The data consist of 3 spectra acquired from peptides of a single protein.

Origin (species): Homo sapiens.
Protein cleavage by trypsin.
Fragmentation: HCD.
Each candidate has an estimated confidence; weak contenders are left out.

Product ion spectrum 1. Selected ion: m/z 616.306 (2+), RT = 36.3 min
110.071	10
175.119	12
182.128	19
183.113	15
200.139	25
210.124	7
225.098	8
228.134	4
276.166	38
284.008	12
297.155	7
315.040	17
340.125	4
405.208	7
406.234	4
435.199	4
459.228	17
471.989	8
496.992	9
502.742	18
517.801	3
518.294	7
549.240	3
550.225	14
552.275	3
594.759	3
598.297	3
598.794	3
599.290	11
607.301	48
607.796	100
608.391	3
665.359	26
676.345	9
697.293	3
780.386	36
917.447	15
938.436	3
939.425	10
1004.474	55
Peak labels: y1 = 175.119 | y2 = 276.166 | y3 = 405.208 | y4 = 518.294 | y5 = 665.359 | y6 = 780.386 | y7 = 917.447 | y7 2+ = 459.228 | y8 = 1004.474 | y8 2+ = 502.742 | y9 2+ = 552.275 | b2 = 228.134 | b2-H2O = 210.124 | b3-H2O = 297.155 | b4-NH3 = 435.199 | b5-H2O = 549.240 | b5-NH3 = 550.225 | b6-NH3 = 697.293 | b8-H2O = 938.436 | b8-NH3 = 939.425 | a2 = 200.139 | precursor-H2O 2+ = 607.301 | precursor-NH3 2+ = 607.796 | int SH = 225.098 | int SHD = 340.125 | Imm-H = 110.071
Assignment: QVSHDFLETR 0.99

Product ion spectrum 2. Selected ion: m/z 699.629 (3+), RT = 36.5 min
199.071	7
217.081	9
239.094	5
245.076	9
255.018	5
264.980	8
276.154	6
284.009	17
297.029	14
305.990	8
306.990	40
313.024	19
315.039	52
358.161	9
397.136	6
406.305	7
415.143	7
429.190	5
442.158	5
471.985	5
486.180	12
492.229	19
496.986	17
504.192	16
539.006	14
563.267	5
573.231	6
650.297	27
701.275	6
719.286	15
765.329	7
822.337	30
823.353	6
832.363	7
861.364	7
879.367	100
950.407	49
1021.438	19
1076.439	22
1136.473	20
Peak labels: y2 = 276.154 | y4 = 492.229 | y5 = 563.267 | y6 = 650.297 | y7 = 765.329 | y8 = 822.337 | y9 = 879.367 | y10 = 950.407 | y11 = 1021.438 | y12 = 1136.473 | b2 = 217.081 | b5 = 504.192 | b7 = 719.286 | b8 = 832.363 | b10 = 1076.439 | y9-H2O = 861.364 | b2-H2O = 199.071 | b4-H2O = 415.143 | b5-H2O = 486.180 | b7-H2O = 701.275 | int ED = 245.076 | int LED = 358.161
Assignment: ESSEASQLEDAAGGDSASEEK 0.99

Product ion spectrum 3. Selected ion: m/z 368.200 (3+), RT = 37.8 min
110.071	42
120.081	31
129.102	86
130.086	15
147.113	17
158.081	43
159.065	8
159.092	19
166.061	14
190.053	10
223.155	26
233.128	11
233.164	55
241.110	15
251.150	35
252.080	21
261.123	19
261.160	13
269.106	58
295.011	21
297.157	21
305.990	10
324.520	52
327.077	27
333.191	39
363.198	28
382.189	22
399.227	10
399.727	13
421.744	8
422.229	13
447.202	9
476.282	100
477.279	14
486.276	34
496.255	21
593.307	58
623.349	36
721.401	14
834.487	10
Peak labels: y1 = 147.113 | y2 = 333.191 | y3 = 496.255 | y4 = 593.307 | y4 2+ = 297.157 | y5 = 721.401 | y6 = 834.487 | y7 2+ = 486.276 | y7 3+ = 324.520 | b2 = 269.106 | b3 = 382.189 | y1-H2O = 129.102 | y1-NH3 = 130.086 | a2 = 241.110 | int PYW = 447.202 | Imm-H = 110.071 | Imm-W = 159.092
Assignment: MHLKPYWK 0.99

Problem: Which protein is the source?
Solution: F-box only protein 34 (FBXO34, Q9NWN3).

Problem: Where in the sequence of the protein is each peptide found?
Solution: MHLKPYWK (1-8), ESSEASQLEDAAGGDSASEEK (504-524), QVSHDFLETR (553-562).

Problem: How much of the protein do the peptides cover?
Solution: 39/711 residues (5%).